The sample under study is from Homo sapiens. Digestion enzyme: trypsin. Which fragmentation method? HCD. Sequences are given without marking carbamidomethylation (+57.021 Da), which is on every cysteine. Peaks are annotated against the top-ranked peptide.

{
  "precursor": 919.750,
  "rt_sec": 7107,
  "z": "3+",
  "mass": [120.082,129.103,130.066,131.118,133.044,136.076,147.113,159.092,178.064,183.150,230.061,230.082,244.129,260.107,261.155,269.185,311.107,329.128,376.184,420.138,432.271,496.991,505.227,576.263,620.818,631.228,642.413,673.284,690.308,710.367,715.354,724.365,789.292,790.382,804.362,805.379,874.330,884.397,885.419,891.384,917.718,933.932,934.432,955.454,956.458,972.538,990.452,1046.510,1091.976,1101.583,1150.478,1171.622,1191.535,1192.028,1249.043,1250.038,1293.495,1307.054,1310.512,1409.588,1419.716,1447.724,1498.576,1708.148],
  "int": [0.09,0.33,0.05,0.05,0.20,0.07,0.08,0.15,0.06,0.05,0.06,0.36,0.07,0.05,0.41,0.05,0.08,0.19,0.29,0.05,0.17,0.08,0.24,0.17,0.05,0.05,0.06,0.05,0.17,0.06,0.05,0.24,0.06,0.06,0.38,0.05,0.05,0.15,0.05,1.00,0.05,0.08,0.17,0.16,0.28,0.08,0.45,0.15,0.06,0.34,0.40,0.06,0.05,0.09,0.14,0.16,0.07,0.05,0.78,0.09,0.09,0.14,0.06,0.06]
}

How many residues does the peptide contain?
23 residues.

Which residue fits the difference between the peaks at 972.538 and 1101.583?
Observed difference: 129.045. Matching residue: glutamate (E). Residue mass: 129.043.

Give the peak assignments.
120.082 = F immonium; 129.103 = y1-H2O+; 133.044 = C(cam) immonium; 147.113 = y1+; 159.092 = W immonium; 244.129 = y2-NH3+; 260.107 = int(VC); 261.155 = y2+; 376.184 = y3+; 420.138 = int(VCC); 432.271 = b3+; 505.227 = y4+; 576.263 = y5+; 642.413 = b5+; 673.284 = y6-NH3+; 690.308 = y6+; 715.354 = b12-H2O++; 724.365 = b12++; 804.362 = y7+; 884.397 = b14++; 891.384 = y8+; 933.932 = b15++; 972.538 = b8+; 990.452 = y9+; 1101.583 = b9+; 1150.478 = y10+; 1191.535 = b20++; 1192.028 = b20++ 13C; 1249.043 = b21++; 1293.495 = y11-NH3+; 1310.512 = y11+; 1409.588 = y12+; 1419.716 = a12+; 1447.724 = b12+

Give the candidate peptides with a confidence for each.
FKRPIGSWECSVCCVSNNAEDNK
Estimated probability: 0.99

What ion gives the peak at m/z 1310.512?
That peak, m/z 1310.512, is y11+: the last 11 residues (CCVSNNAEDNK), charge 1+.

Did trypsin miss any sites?
The missed-cleavage count is 1, with no cut after K2.

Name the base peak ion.
The signal at m/z 891.384 corresponds to y8+, namely the last 8 residues (SNNAEDNK), charge 1+.

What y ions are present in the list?
y1, y2, y3, y4, y5, y6, y7, y8, y9, y10, y11 and y12.